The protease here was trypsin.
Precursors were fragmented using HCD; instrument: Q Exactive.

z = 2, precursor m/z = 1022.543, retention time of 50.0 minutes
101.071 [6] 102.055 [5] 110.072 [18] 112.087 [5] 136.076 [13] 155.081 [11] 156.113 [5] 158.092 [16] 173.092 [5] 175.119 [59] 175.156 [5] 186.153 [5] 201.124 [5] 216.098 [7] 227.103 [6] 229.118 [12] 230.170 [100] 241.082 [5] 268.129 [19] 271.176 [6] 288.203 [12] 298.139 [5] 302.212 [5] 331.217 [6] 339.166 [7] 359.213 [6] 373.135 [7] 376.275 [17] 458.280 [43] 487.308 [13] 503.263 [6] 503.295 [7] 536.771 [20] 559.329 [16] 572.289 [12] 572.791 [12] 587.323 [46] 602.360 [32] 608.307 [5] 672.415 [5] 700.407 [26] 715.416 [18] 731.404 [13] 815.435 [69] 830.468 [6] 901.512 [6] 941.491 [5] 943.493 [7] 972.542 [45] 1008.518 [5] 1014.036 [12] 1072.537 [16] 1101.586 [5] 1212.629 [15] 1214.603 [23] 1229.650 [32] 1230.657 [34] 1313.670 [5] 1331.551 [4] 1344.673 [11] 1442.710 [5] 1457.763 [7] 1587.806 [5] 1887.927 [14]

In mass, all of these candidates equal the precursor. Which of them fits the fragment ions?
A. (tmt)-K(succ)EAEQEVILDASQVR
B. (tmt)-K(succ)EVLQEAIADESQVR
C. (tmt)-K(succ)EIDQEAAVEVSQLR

C, (tmt)-K(succ)EIDQEAAVEVSQLR. Matched fragment ions of the b and y series: 6 for A, 4 for B and 22 for C.

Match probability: 0.90
Peak labels:
imm Q 101.071
imm E 102.055
imm R-NH3 112.087
y1-NH3 158.092
y1 175.119
internal-ID-CO 201.124
internal-SQ 216.098
internal-ID 229.118
cleaved tag 230.170
y2-NH3 271.176
y2 288.203
internal-DQE 373.135
b1 458.280
y4 503.295
a2 559.329
b7++ 572.289
b7++ iso1 572.791
b2 587.323
y5 602.360
a3 672.415
b3 700.407
y6 731.404
b4 815.435
y7 830.468
y8 901.512
b5 943.493
y9 972.542
p-NH3++ 1014.036
b6 1072.537
y10 1101.586
y11-NH3 1212.629
b8 1214.603
y11 1229.650
y11 iso1 1230.657
b9 1313.670
y12 1344.673
b10 1442.710
y13 1457.763